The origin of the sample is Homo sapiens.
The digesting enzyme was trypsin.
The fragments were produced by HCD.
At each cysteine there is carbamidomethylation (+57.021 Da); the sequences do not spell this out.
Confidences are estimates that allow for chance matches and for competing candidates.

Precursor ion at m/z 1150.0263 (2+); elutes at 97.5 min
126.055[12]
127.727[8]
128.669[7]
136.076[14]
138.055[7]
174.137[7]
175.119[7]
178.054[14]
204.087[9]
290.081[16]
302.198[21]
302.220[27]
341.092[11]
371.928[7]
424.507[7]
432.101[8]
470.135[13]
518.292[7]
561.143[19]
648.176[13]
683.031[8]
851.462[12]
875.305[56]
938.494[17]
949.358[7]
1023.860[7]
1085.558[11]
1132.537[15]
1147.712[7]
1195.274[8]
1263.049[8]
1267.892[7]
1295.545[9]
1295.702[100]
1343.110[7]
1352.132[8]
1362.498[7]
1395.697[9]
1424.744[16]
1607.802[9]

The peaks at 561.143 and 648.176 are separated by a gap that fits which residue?
The residue mass of serine (S) is 87.032, which matches the gap of 87.033.

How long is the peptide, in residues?
19 residues long.

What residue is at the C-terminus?
R, arginine.

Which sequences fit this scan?
(-17.03)-QCCESNLEPLFSGYIETLR (prob. 99%)

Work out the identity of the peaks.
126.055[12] n/a
127.727[8] n/a
128.669[7] n/a
136.076[14] imm(Y)
138.055[7] n/a
174.137[7] n/a
175.119[7] y1
178.054[14] n/a
204.087[9] n/a
290.081[16] int(CE)
302.198[21] n/a
302.220[27] n/a
341.092[11] n/a
371.928[7] n/a
424.507[7] n/a
432.101[8] b3
470.135[13] n/a
518.292[7] y4
561.143[19] b4
648.176[13] b5
683.031[8] n/a
851.462[12] y7
875.305[56] b7
938.494[17] y8
949.358[7] n/a
1023.860[7] n/a
1085.558[11] y9
1132.537[15] n/a
1147.712[7] n/a
1195.274[8] n/a
1263.049[8] n/a
1267.892[7] n/a
1295.545[9] n/a
1295.702[100] y11
1343.110[7] n/a
1352.132[8] n/a
1362.498[7] n/a
1395.697[9] n/a
1424.744[16] y12
1607.802[9] n/a

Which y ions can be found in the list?
y1, y4, y7, y8, y9, y11 and y12.

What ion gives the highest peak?
What appears at m/z 1295.702 is y11, namely the last 11 residues (PLFSGYIETLR), charge 1+.

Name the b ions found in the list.
b3, b4, b5 and b7.

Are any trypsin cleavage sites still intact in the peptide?
None were missed.